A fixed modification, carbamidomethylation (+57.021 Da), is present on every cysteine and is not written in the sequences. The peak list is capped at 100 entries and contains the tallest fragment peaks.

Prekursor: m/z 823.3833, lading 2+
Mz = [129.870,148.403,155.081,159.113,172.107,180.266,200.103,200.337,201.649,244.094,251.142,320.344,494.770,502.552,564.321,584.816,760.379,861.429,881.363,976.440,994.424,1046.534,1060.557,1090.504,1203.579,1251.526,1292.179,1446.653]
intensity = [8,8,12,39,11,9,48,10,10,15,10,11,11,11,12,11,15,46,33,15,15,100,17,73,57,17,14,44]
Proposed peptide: AQNEINDTFQFYR - 99%
Mods: none | Error: -0.7 ppm | Bonds covered: 6 of 12 | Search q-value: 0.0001 | Observed mass: 1644.752 Da | Order not fixed by the main ion series: A1-Q2, N3-E4, F9-R13
Assigned peaks: y8 = 1090.504, y9 = 1203.579, b2 = 200.103, y6 = 861.429, y11 = 1446.653, int(NE) = 244.094, y7 = 976.440, y5 = 760.379, a2 = 172.107

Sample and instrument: Species in the dataset: Spodoptera frugiperda and Trichoplusia ni. Protease used: trypsin. Charge deconvolution was applied to those fragments whose charge was readable.